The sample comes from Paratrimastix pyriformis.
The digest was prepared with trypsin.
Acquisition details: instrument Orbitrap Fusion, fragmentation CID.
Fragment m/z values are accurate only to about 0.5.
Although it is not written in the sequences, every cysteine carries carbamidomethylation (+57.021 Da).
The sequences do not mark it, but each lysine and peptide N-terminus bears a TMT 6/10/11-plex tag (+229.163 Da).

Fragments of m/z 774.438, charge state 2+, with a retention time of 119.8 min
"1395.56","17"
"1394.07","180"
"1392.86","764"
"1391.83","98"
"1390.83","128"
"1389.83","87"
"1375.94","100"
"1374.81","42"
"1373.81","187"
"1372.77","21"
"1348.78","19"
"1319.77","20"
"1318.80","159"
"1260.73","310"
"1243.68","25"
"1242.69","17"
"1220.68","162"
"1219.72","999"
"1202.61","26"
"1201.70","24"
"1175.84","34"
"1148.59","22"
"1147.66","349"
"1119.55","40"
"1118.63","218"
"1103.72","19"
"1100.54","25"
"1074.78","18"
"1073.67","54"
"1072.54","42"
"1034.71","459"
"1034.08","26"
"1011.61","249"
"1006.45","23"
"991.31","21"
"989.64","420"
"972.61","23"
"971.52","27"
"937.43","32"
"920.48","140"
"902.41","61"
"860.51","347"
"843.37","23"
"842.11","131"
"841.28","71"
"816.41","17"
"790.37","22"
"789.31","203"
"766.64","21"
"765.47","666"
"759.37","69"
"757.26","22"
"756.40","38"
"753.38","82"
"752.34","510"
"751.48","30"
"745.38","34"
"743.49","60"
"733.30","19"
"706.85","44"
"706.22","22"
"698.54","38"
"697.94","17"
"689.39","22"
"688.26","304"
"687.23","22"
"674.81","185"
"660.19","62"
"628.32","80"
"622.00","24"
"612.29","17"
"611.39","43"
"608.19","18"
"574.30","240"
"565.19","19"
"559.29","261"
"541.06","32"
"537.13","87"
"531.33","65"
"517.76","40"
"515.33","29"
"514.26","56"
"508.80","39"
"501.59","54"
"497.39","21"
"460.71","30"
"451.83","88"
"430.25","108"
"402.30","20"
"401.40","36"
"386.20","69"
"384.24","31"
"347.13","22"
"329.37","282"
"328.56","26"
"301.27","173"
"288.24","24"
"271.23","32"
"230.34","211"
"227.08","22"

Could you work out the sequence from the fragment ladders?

Precursor neutral mass is 1546.861 Da (m/z 774.438, charge state 2+).

Reading the y ions from the C-terminus, with water plus a proton (19.018) as the start:
y2 288.24: +269.22 = perhaps L/I + R (order unknown)
y3 401.40: +113.16 = L/I
y5 628.32: +226.92 = perhaps A + R, or L/I + N, or Q + V (order unknown)
y7 860.51: +232.19 = perhaps M + T (order unknown)
y8 989.64: +129.13 = E
y9 1118.63: +128.99 = E
y10 1219.72: +101.09 = T
Step from the last y ion to MH+: 328.15 = V with the terminal +229.16

b ladder from the N-terminus, baseline proton = 1.007:
b1 329.37: +328.36 = V with the terminal +229.16
b2 430.25: +100.88 = T
b3 559.29: +129.04 = E
b4 688.26: +128.97 = E
b6 920.48: +232.22 = perhaps M + T (order unknown)
b7 1034.71: +114.23 = N
b8 1147.66: +112.95 = L/I
b9 1260.73: +113.07 = L/I
b10 1373.81: +113.08 = L/I
What remains between the final b ion and the whole peptide (MH+, less water)? 156.05 = R

So far the sequence reads VTEE<232.22>NLLLR, with masses in place of the unread parts. Any L could be I.

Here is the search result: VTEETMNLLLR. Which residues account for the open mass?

TM accounts for the 232.22 gap (calc. 232.088).
The whole peptide comes to 1546.859 Da, against 1546.861 measured.

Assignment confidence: near certain, 99%
Ion assignments: 288.24 y2 | 401.40 y3 | 628.32 y5 | 860.51 y7 | 989.64 y8 | 1118.63 y9 | 1219.72 y10 | 329.37 b1 | 430.25 b2 | 559.29 b3 | 688.26 b4 | 920.48 b6 | 1034.71 b7 | 1147.66 b8 | 1260.73 b9 | 1373.81 b10 | 271.23 y2-NH3 | 384.24 y3-NH3 | 497.39 y4-NH3 | 611.39 y5-NH3 | 971.52 y8-H2O | 1100.54 y9-H2O | 1201.70 y10-H2O | 1202.61 y10-NH3 | 902.41 b6-H2O | 1242.69 b9-H2O | 1243.68 b9-NH3 | 301.27 a1 | 531.33 a3 | 765.47 prec-H2O++ | 612.29 y5-NH3 13C | 689.39 b4 13C | 1119.55 y9 13C | 1148.59 b8 13C | 1220.68 y10 13C | 1374.81 b10 13C